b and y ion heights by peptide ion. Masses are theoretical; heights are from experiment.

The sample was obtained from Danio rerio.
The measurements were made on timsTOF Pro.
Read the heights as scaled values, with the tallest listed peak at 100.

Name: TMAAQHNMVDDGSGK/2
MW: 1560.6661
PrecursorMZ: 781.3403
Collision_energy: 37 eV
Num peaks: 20
233.10 62 b2
291.17 29 y3
304.13 33 b3
348.19 100 y4
375.17 52 b4
463.21 27 y5
503.23 25 b5
578.24 15 y6
640.29 44 b6
677.31 8 y7
754.33 17 b7
808.35 20 y8
885.37 15 b8
922.39 19 y9
984.44 46 b9
1059.45 24 y10
1099.47 16 b10
1187.51 7 y11
1329.59 14 y13
1358.55 26 b13

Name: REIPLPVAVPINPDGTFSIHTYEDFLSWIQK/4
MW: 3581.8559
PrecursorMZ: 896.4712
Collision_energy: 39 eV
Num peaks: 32
275.17 20 y2
305.19 30 b5++
353.72 98 b6++
388.26 23 y3
399.24 30 b3
403.25 70 b7++
438.77 100 b8++
488.30 18 b9++
496.29 21 b4
574.33 13 y4
593.37 29 b11++
609.37 36 b5
650.39 25 b12++
661.37 6 y5
706.42 12 b6
774.45 11 y6
805.49 36 b7
876.53 36 b8
883.94 35 y14++
921.52 16 y7
957.48 44 y15++
975.60 37 b9
1036.51 15 y17++
1036.55 28 y8
1077.59 22 b20++
1094.02 23 y18++
1142.55 26 y19++
1185.74 5 b11
1199.57 8 y20++
1256.11 15 y21++
1304.64 18 y22++
1566.76 13 y12

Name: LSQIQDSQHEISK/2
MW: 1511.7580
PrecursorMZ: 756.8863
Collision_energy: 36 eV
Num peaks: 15
234.14 77 y2
329.18 82 b3
347.23 95 y3
442.27 75 b4
476.27 100 y4
570.32 77 b5
613.33 65 y5
685.35 51 b6
741.39 37 y6
772.38 42 b7
828.42 95 y7
943.45 35 y8
1071.51 53 y9
1166.54 33 b10
1184.59 23 y10

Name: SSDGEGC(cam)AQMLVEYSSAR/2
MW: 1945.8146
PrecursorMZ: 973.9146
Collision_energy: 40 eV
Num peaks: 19
290.10 50 b3
333.19 90 y3
347.12 50 b4
420.22 89 y4
476.16 31 b5
533.18 10 b6
583.28 37 y5
693.21 56 b7
712.33 100 y6
764.25 47 b8
811.39 12 y7
892.31 12 b9
924.48 10 y8
1023.35 23 b10
1055.52 26 y9
1136.43 9 b11
1183.58 21 y10
1235.50 26 b12
1471.67 34 y13

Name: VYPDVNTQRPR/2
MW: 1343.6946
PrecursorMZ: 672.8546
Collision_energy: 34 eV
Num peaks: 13
263.14 100 b2
272.17 71 y2
428.27 14 y3
475.22 32 b4
556.33 14 y4
574.29 51 b5
657.38 94 y5
771.42 79 y6
870.49 57 y7
985.52 36 y8
1073.54 31 b9
1082.57 29 y9
1245.63 15 y10

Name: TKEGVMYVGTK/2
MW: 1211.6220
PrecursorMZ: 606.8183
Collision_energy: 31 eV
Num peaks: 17
230.15 19 b2
305.18 62 y3
359.19 38 b3
404.25 42 y4
416.21 9 b4
515.28 20 b5
567.31 37 y5
646.32 3 b6
698.35 100 y6
797.42 16 y7
809.39 8 b7
854.44 42 y8
908.45 4 b8
965.48 17 b9
983.49 42 y9
1066.52 10 b10
1111.58 14 y10

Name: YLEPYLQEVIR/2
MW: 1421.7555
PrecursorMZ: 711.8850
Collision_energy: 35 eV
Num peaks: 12
277.15 56 b2
288.20 100 y2
387.27 10 y3
406.20 39 b3
503.25 29 b4
516.31 70 y4
644.37 33 y5
757.46 73 y6
920.52 28 y7
1017.57 74 y8
1146.62 40 y9
1259.70 51 y10

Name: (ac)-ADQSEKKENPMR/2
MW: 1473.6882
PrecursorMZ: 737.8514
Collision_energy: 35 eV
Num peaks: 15
306.16 9 y2
357.14 17 b3
403.21 100 y3
444.17 19 b4
517.26 39 y4
573.22 39 b5
646.30 90 y5
774.39 64 y6
829.41 43 b7
902.49 38 y7
958.45 46 b8
1031.53 35 y8
1072.49 28 b9
1118.56 27 y9
1300.58 27 b11

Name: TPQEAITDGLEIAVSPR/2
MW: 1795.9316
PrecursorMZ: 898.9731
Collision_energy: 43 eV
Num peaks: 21
272.17 78 y2
327.17 45 b3
359.20 36 y3
456.21 59 b4
458.27 51 y4
527.25 100 b5
529.31 54 y5
640.33 86 b6
642.39 48 y6
741.38 29 b7
771.44 36 y7
856.40 22 b8
884.52 12 y8
913.43 20 b9
941.54 53 y9
1026.51 13 b10
1056.57 44 y10
1157.62 10 y11
1268.64 9 b12
1270.70 21 y12
1341.74 17 y13

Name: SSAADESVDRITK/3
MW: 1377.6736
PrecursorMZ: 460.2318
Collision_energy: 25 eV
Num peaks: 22
246.11 25 b3
248.16 15 y2
316.69 15 y5++
361.24 9 y3
366.22 20 y6++
409.74 52 y7++
432.17 9 b5
474.26 23 y8++
517.35 45 y4
531.77 66 y9++
561.22 12 b6
567.29 100 y10++
602.81 92 y11++
632.37 76 y5
646.33 42 y12++
648.25 12 b7
731.44 50 y6
747.32 3 b8
818.47 76 y7
947.52 28 y8
1062.54 29 y9
1133.58 5 y10

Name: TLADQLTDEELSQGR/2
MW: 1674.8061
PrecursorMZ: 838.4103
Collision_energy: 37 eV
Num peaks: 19
215.14 43 b2
232.14 86 y2
286.18 24 b3
360.20 64 y3
401.20 64 b4
447.23 100 y4
529.26 42 b5
560.32 74 y5
642.35 11 b6
689.36 34 y6
743.39 29 b7
818.40 49 y7
858.42 10 b8
933.43 32 y8
1034.47 11 y9
1116.51 23 b10
1147.56 36 y10
1390.64 42 y12
1461.68 10 y13